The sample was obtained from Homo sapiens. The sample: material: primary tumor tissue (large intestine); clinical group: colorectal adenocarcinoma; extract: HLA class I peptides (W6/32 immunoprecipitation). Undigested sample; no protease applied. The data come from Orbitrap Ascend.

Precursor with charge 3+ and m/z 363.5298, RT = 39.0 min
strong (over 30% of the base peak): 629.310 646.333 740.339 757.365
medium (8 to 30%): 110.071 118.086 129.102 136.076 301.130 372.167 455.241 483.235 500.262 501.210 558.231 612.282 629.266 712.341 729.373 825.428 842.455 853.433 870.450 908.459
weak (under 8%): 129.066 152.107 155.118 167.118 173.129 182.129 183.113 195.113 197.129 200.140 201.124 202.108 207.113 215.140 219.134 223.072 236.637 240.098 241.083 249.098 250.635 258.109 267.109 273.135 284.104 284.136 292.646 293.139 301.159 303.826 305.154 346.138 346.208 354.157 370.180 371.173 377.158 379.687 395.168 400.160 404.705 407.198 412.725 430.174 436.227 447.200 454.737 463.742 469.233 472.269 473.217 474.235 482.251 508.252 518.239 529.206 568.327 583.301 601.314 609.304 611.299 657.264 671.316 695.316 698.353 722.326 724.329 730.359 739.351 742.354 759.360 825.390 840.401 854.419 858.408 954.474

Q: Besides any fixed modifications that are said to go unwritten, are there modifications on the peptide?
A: The answer is no.

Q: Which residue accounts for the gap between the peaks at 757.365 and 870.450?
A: The gap amounts to 113.085; the matching residue is leucine or isoleucine (L/I) at residue mass 113.084.

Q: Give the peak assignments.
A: 110.071: imm(H); 118.086: y1; 136.076: imm(Y); 182.129: b2-18; 183.113: b2-17; 197.129: internal LT-18; 200.140: b2; 201.124: y2-18; 215.140: internal LT; 219.134: y2; 240.098: internal EQ-18; 249.098: internal HE-18; 250.635: b4^2; 258.109: internal EQ; 267.109: internal HE; 273.135: internal YH-28; 301.130: internal YH; 370.180: b6-18^2; 372.167: internal AYH; 377.158: internal HEQ-18; 395.168: internal HEQ; 430.174: internal YHE; 472.269: a4; 482.251: b4-18; 483.235: b4-17; 500.262: b4; 501.210: internal AYHE; 508.252: internal HEQL; 558.231: internal YHEQ; 601.314: a5; 611.299: b5-18; 612.282: b5-17; 629.310: b5; 729.373: a6; 739.351: b6-18; 740.339: b6-17; 757.365: b6; 842.455: a7; 870.450: b7; 954.474: b8-17

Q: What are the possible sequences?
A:
1. KAYHEQLTV - 0.99

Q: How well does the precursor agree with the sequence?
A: The error is +1.2 ppm relative to the theoretical m/z of 363.5293.